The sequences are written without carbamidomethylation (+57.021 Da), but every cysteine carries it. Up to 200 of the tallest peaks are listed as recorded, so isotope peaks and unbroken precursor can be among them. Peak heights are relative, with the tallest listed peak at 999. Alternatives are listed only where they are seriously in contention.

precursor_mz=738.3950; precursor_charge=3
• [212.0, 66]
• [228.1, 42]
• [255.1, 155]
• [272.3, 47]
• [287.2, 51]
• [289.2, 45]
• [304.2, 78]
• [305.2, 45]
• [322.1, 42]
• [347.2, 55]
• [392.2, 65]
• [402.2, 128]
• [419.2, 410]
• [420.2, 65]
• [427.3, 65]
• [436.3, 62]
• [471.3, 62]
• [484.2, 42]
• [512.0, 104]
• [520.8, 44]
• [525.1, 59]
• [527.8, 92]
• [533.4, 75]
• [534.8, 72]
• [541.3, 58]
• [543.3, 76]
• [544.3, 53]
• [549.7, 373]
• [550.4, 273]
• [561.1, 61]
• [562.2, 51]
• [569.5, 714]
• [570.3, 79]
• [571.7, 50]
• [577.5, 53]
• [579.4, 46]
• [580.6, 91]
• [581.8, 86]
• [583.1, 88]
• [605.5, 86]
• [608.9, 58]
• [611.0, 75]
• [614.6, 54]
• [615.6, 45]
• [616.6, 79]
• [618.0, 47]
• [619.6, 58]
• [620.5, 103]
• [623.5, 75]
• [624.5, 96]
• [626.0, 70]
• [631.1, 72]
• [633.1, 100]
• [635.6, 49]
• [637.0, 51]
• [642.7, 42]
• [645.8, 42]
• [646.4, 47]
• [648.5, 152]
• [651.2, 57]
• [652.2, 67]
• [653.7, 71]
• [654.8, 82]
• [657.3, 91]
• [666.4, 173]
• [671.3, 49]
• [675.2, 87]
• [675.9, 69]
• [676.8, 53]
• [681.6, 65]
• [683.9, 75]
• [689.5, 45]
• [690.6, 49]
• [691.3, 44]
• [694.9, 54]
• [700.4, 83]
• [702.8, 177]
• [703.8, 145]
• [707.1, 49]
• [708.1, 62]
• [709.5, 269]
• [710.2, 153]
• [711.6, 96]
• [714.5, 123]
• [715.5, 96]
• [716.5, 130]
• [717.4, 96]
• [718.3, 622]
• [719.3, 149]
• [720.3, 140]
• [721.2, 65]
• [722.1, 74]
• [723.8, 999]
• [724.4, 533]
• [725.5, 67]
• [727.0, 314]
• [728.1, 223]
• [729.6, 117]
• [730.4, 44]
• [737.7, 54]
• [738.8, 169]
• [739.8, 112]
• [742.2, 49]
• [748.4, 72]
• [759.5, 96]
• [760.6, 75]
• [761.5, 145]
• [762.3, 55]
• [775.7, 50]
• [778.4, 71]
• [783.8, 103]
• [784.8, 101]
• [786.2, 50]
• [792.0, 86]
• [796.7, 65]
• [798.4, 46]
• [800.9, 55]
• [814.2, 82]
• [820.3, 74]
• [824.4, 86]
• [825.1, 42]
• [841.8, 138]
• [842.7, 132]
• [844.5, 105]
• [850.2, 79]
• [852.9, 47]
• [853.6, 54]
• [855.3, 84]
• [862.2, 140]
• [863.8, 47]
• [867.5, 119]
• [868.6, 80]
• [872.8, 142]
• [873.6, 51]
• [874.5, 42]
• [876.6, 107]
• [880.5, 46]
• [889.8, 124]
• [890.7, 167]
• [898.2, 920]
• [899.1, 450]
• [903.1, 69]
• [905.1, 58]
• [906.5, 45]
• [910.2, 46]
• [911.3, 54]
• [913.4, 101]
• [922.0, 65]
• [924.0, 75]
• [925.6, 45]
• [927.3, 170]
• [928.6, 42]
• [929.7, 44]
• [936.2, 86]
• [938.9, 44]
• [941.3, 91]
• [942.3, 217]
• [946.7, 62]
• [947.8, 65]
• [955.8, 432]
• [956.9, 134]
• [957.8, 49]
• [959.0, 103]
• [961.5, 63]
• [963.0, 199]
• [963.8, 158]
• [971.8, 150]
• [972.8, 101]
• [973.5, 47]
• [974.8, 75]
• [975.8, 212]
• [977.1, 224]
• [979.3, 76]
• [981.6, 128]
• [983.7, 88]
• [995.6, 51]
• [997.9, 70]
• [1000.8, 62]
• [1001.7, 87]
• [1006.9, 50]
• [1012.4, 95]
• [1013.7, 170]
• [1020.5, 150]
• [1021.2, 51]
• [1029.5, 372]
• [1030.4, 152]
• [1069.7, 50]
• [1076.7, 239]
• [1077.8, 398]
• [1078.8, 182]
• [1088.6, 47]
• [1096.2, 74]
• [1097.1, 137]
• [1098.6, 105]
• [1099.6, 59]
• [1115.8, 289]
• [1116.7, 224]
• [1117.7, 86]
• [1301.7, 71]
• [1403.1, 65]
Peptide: RFDLNLLQDTIFTAISAPR with a sodium ion in place of a proton (+21.982 Da) (unlocalised)
Confidence: fairly high, 90%
From protein: Mitochondrial processing peptidase alpha subunit, putative (Tb11.02.1480, Q386B6)
Location: 164-182
Species: Trypanosoma brucei
Neutral mass: 2212.163 Da
Fragment matches: 255.1 y2-NH3+, 304.2 b2+, 402.2 b3-NH3+, 419.2 b3+, 420.2 b3+ isotope, 543.3 y5+, 569.5 b9++, 646.4 b5+, 759.5 b6+, 841.8 y15++, 844.5 y8-H2O+ or a7+, 898.2 y16++, 936.2 b16++, 955.8 y17++, 971.8 b17++, 1029.5 y18++, 1076.7 y10+

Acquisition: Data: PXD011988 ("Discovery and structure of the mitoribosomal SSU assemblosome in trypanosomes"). The sample material stems from Trypanosoma brucei brucei TREU927. Conditions of this sample: strain: TREU927; material: affinity-purified mitoribosomal small subunit assembly intermediate. For digestion, trypsin was used. MS/MS acquired on LTQ Orbitrap Elite. MS2 resolution: low (0.5 m/z tolerance).